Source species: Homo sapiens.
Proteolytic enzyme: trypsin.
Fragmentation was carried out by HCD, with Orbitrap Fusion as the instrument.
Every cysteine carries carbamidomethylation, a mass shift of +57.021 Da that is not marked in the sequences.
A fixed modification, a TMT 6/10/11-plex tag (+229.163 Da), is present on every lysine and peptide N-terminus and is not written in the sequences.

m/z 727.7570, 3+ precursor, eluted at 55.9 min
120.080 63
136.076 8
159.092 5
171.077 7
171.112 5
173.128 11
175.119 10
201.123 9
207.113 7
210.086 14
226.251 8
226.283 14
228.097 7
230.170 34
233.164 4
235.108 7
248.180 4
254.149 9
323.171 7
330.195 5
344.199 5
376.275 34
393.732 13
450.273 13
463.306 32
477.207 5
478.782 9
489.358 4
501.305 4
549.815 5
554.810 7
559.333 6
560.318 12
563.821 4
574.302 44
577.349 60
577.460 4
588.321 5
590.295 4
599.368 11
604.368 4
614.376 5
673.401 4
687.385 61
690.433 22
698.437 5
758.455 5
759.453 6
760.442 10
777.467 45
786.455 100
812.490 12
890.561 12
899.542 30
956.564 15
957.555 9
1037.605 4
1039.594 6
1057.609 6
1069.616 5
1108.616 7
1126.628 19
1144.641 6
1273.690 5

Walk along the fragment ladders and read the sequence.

The precursor appears at m/z 727.7570 with charge 3+; its neutral mass is 2180.249 Da.

y ladder (C-terminus first), start = water + proton (19.018):
y1 376.275: +357.257 = K(+229.16)
y2 463.306: +87.031 = S
y3 577.349: +114.043 = N
y4 690.433: +113.084 = L/I
y5 777.467: +87.034 = S
From the last y ion up to MH+: 1403.79 = a stretch of undetermined residues

b series from the N-terminal end, starting value H+ (1.007):
b? 574.302: +573.295 = a stretch of undetermined residues
b? 687.385: +113.083 = L/I
b? 786.455: +99.070 = V
b? 899.542: +113.087 = L/I
b? 956.564: +57.022 = G
b? 1057.609: +101.045 = T
b? 1144.641: +87.032 = S

Across the two ladders, b 1144.641 to the complement of y 777.467: 260.16 = a mass that would fit F + L/I

These steps get as far as (573.295 Da)LVLGTS(260.16 Da)SLNSK, leaving the gaps open. L is written for L/I.

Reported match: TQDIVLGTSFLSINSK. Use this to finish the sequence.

573.295 = (tmt)-TQD (calculated 573.296)
260.16 = FL (calculated 260.152)
The whole peptide comes to 2180.246 Da, against 2180.249 measured.

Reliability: 99%
Peak identities:
786.455: b5
120.080: imm. F
687.385: b4
577.349: y3
777.467: y5
574.302: b3
376.275: y1
230.170: whole tag
463.306: y2
899.542: b6
690.433: y4
1126.628: b9-H2O
956.564: b7
560.318: y3-NH3
173.128: internal LS-CO
760.442: y5-NH3
201.123: internal LS
207.113: internal SF-CO
235.108: internal SF
1039.594: b8-H2O
1057.609: b8
559.333: y3-H2O
1144.641: b9
759.453: y5-H2O
171.112: internal LG
758.455: a5
1273.690: b10-H2O
673.401: y4-NH3